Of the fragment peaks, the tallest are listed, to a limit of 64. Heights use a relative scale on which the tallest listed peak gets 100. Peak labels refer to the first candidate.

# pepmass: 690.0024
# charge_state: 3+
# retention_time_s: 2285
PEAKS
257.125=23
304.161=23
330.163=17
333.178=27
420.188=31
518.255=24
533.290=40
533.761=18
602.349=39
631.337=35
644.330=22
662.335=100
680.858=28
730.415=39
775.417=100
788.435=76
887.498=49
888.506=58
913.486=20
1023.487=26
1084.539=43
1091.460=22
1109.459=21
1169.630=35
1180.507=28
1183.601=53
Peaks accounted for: 333.178 [y3], 533.290 [y5], 662.335 [y6], 775.417 [y7], 888.506 [y8], 257.125 [b4], 420.188 [b5], 1109.459 [b11], 1180.507 [b12], 644.330 [y6-H2O], 1091.460 [b11-H2O]
Likeliest peptide: GAGAYIC[+57.0215]GEETALLESLEGK [probable]
Modifications: carbamidomethylation on C7; Calculated mass: 2066.9830 Da; Intensity explained: 47%; Backbone bonds with an ion: 8 of 19; Order not fixed by the main ion series: G1-A4, I6-T11, S16-L17, E18-K20
Another precursor seems to contribute: KDLQQAVDDAVVWGVLDAK, charge 3, m/z 690.70; its peaks: 602.349 [y6], 788.435 [y7], 887.498 [y8], 1183.601 [b11]

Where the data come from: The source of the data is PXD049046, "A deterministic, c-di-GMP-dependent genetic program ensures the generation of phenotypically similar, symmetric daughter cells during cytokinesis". Sample species: Myxococcus xanthus. Experimental condition: material: cells; treatment: biotin 100 µM and cephalexin 35 µg/ml; time: 4 h; medium: 1% CTT liquid medium; extract: streptavidin enrichment of biotinylated proteins, on-bead tryptic digest. The peptides come from proteins digested with trypsin. Spectra from Orbitrap Exploris 480, fragmentation method HCD.